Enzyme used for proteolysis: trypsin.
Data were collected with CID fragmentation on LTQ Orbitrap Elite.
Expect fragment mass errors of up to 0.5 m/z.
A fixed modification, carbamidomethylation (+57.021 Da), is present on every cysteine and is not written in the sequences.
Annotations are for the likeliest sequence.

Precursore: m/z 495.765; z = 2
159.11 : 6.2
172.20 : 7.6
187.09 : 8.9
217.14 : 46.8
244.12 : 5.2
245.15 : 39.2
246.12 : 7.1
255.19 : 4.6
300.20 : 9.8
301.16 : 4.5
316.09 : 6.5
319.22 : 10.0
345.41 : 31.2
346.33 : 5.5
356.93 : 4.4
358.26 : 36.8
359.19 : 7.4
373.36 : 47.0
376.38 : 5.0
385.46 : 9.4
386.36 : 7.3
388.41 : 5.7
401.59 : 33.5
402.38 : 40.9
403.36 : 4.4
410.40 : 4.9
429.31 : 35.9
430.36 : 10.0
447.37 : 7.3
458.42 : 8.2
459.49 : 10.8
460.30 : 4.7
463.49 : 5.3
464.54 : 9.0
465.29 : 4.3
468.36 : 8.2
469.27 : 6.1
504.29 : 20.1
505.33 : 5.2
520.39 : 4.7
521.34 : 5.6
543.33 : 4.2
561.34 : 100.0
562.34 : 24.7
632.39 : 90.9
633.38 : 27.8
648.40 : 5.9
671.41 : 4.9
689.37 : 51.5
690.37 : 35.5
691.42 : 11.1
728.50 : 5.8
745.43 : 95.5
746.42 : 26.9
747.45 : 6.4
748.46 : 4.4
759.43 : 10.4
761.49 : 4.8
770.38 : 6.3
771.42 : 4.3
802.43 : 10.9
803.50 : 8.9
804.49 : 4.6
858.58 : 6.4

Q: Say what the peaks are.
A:
300.20,b3-NH3
561.34,y5
562.34,y5 isotope
632.39,b6
633.38,b6 isotope
728.50,b7-NH3
745.43,b7
746.42,b7 isotope
802.43,y7

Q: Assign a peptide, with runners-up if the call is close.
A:
1. MGQIMALAR (high, 90%)